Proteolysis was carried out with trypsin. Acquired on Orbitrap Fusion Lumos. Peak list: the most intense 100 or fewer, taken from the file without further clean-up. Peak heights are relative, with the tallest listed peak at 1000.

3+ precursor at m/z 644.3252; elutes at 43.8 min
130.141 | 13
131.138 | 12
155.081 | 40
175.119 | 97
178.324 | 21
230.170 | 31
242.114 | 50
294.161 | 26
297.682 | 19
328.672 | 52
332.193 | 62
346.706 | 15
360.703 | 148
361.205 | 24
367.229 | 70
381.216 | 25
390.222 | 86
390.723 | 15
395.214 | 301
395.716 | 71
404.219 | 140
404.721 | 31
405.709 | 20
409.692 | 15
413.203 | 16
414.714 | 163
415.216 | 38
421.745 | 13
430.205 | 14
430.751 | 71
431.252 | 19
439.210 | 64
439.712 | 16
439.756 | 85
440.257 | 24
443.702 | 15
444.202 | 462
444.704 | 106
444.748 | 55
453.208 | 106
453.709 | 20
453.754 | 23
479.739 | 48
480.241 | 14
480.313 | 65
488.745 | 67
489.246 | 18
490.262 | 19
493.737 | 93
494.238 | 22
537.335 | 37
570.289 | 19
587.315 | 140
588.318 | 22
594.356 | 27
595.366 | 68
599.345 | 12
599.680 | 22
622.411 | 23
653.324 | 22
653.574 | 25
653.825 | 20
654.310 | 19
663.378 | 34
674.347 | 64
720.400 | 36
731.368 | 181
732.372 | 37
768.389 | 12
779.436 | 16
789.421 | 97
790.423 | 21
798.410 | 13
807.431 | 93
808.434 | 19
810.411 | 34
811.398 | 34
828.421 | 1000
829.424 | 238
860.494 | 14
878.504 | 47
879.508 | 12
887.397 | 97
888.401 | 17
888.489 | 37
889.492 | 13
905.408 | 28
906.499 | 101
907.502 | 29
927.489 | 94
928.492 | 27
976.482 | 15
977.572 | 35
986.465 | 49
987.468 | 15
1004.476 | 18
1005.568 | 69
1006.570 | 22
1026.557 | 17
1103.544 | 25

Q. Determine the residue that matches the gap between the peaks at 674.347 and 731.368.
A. The gap equals 57.021 and corresponds to glycine (G), which has a residue mass of 57.021.

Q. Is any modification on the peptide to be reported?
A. Yes. To report: a TMT 6/10/11-plex tag on the N-terminus and phosphorylation on S5.

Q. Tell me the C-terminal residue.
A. It is arginine (R).

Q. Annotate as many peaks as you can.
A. 130.141 [tag reporter]; 131.138 [tag reporter]; 155.081 [int PG]; 175.119 [y(1)]; 230.170 [tag ion]; 242.114 [int PGS]; 294.161 [y(5) 2+]; 297.682 [b(4) 2+]; 328.672 [y(6)-H2O 2+]; 332.193 [b(5)-H3PO4 2+]; 360.703 [b(6)-H3PO4 2+]; 361.205 [b(6)-H3PO4 2+ iso1]; 367.229 [b(1)]; 404.219 [b(7)-H3PO4 2+]; 404.721 [b(7)-H3PO4 2+ iso1]; 405.709 [y(8)-H2O 2+]; 409.692 [b(6) 2+]; 413.203 [int PSLD]; 414.714 [y(8) 2+]; 415.216 [y(8) 2+ iso1]; 444.202 [b(7)-H2O 2+]; 444.704 [b(7)-H2O 2+ iso1]; 453.208 [b(7) 2+]; 453.709 [b(7) 2+ iso1]; 453.754 [b(8)-H3PO4 2+]; 480.313 [b(2)]; 490.262 [y(4)]; 493.737 [b(8)-H2O 2+]; 494.238 [b(8)-H2O 2+ iso1]; 537.335 [b(3)]; 570.289 [y(5)-NH3]; 587.315 [y(5)]; 588.318 [y(5) iso1]; 594.356 [b(4)]; 663.378 [b(5)-H3PO4]; 674.347 [y(6)]; 720.400 [b(6)-H3PO4]; 731.368 [y(7)]; 732.372 [y(7) iso1]; 807.431 [b(7)-H3PO4]; 808.434 [b(7)-H3PO4 iso1]; 810.411 [y(8)-H2O]; 811.398 [y(8)-NH3]; 828.421 [y(8)]; 829.424 [y(8) iso1]; 887.397 [b(7)-H2O]; 888.401 [b(7)-H2O iso1]; 905.408 [b(7)]; 906.499 [b(8)-H3PO4]; 907.502 [b(8)-H3PO4 iso1]; 927.489 [y(9)]; 928.492 [y(9) iso1]; 976.482 [a(8)]; 986.465 [b(8)-H2O]; 987.468 [b(8)-H2O iso1]; 1004.476 [b(8)]; 1005.568 [b(9)-H3PO4]; 1006.570 [b(9)-H3PO4 iso1]; 1026.557 [y(10)]; 1103.544 [b(9)]

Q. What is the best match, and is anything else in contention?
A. [TMT6plex]-HLGGS[Phospho]GSVVPGSPSLDR - almost certain

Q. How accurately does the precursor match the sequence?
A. The expected m/z is 644.3244, making the error +1.3 ppm.

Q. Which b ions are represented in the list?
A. b1, b2, b3, b4, b6, b7, b8 and b9.

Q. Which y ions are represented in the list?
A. y1, y4, y5, y6, y7, y8, y9 and y10.